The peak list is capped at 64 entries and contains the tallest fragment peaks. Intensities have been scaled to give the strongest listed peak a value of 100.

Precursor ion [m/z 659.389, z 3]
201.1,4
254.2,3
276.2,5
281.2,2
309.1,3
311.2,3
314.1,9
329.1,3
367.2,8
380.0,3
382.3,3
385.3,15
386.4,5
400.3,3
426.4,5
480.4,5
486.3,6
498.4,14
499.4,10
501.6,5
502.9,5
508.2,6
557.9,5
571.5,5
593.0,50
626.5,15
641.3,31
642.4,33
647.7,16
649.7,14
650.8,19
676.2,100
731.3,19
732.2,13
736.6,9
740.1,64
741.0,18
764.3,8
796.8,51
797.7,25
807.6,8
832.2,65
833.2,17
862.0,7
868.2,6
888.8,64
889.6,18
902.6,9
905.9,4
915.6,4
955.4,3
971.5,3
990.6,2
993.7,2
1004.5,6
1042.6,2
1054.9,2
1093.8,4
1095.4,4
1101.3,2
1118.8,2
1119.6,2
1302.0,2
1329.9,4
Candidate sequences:
* SLLALQGPLSASVLQHLTK (90%)
Formula: C89H154N24O26; Cleavages seen: 5 of 18; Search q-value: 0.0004; Residues the ladder does not order: S1-L2, L5-G7, P8-T18
Assignments:
201.1,4 b2
254.2,3 ?
276.2,5 ?
281.2,2 ?
309.1,3 ?
311.2,3 ?
314.1,9 ?
329.1,3 ?
367.2,8 ?
380.0,3 ?
382.3,3 ?
385.3,15 b4
386.4,5 b4 M+1
400.3,3 ?
426.4,5 ?
480.4,5 ?
486.3,6 ?
498.4,14 y4 or b5
499.4,10 ?
501.6,5 ?
502.9,5 ?
508.2,6 ?
557.9,5 ?
571.5,5 ?
593.0,50 y17+++
626.5,15 y5 or b6
641.3,31 ?
642.4,33 ?
647.7,16 y12++
649.7,14 ?
650.8,19 ?
676.2,100 y13++ or b14++
731.3,19 b15-H2O++ or y14-H2O++
732.2,13 ?
736.6,9 ?
740.1,64 y14++ or b15++
741.0,18 ?
764.3,8 ?
796.8,51 y15++
797.7,25 ?
807.6,8 ?
832.2,65 y16++
833.2,17 ?
862.0,7 ?
868.2,6 ?
888.8,64 y17++
889.6,18 ?
902.6,9 ?
905.9,4 ?
915.6,4 b18++
955.4,3 ?
971.5,3 ?
990.6,2 ?
993.7,2 ?
1004.5,6 ?
1042.6,2 ?
1054.9,2 ?
1093.8,4 ?
1095.4,4 ?
1101.3,2 ?
1118.8,2 ?
1119.6,2 ?
1302.0,2 ?
1329.9,4 ?

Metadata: The sample was obtained from Populus tremula x Populus alba. Sample details: strain: INRA 717-1B4; material: leaf; extract: chitin bead affinity pull-down, SDS-PAGE gel slice in-gel tryptic digest. Peptides were generated by digestion with trypsin. Source instrument: LTQ Orbitrap Velos. Expect fragment mass errors of up to 0.5 m/z.